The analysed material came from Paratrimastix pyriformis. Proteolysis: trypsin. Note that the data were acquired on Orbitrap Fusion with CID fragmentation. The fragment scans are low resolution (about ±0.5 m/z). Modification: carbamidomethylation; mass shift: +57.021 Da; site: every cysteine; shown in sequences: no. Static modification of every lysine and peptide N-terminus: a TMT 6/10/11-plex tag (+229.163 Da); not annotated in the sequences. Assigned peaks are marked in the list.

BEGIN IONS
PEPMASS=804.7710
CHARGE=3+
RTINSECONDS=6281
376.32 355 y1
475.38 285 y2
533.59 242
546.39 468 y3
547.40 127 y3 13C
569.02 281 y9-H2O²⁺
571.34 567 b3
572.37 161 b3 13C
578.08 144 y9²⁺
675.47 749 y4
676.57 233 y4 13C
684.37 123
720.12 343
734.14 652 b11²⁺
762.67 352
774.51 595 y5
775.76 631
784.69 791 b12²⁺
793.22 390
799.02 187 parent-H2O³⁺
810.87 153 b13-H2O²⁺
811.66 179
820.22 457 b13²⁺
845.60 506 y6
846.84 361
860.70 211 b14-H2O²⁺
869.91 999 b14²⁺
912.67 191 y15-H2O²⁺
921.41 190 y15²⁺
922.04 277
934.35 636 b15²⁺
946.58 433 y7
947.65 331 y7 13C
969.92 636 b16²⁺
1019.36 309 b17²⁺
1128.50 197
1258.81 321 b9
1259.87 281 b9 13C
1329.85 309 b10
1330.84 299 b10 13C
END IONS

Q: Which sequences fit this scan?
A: LLDLGQCNDAHTAVEAVK [99%]

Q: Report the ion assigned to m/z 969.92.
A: m/z 969.92 corresponds to b16²⁺, i.e. the first 16 residues (LLDLGQCNDAHTAVEA), charge 2+.

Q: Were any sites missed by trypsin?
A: There are none.

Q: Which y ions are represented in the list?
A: y1, y2, y3, y4, y5, y6, y7, y9 and y15.

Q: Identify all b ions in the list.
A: b3, b9, b10, b11, b12, b13, b14, b15, b16 and b17.